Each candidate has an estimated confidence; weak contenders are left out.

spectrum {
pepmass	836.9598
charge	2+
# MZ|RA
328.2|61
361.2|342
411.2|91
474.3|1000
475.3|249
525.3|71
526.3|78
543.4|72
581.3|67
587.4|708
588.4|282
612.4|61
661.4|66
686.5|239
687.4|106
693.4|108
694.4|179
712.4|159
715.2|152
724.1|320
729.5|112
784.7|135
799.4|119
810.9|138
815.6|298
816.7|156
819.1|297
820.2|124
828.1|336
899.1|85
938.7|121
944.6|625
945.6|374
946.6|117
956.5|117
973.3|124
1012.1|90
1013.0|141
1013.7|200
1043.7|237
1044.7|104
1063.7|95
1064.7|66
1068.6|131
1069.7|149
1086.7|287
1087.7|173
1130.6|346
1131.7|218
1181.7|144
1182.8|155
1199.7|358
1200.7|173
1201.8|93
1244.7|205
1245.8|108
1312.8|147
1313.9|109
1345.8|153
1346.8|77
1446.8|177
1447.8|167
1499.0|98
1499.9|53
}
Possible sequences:
- LITTNSVEEVILE(+57.02)R: 0.90
Elemental formula: C72H125N19O26; Precursor mass error: +0.4 ppm; Bond coverage: 12 of 13; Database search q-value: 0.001; Protein match: Transcription regulatory protein SNF2 (SNF2, P22082); Position in protein: 1211-1224; Species: Saccharomyces cerevisiae; Order not shown by the fragments: none
Annotation:
b3: 328.2
y2: 361.2
b4-18: 411.2
y3: 474.3
y3 M+1: 475.3
b5-18: 525.3
b5-17: 526.3
b5: 543.4
y4: 587.4
y4 M+1: 588.4
b6-18: 612.4
y5: 686.5
y5 M+1: 687.4
b7-17: 712.4
y12^2: 724.1
b7: 729.5
y6: 815.6
y6 M+1: 816.7
precursor-18^2: 828.1
y7: 944.6
y7 M+1: 945.6
y8: 1043.7
y8 M+1: 1044.7
b10-18: 1068.6
b10-17: 1069.7
b10: 1086.7
b10 M+1: 1087.7
y9: 1130.6
y9 M+1: 1131.7
b11-18: 1181.7
b11: 1199.7
b11 M+1: 1200.7
y10: 1244.7
y10 M+1: 1245.8
b12: 1312.8
b12 M+1: 1313.9
y11: 1345.8
y11 M+1: 1346.8
y12: 1446.8
y12 M+1: 1447.8
b13: 1499.0
b13 M+1: 1499.9

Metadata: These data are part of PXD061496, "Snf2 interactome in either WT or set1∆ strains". Species: Saccharomyces cerevisiae. Sample details: material: Snf2-GFP affinity purification; extract: GFP nanobody pull-down, in-gel trypsin digest. Digest: trypsin. Mass spectrometer used: Orbitrap Fusion. Fragments were measured at unit resolution, so match them within 0.5 m/z.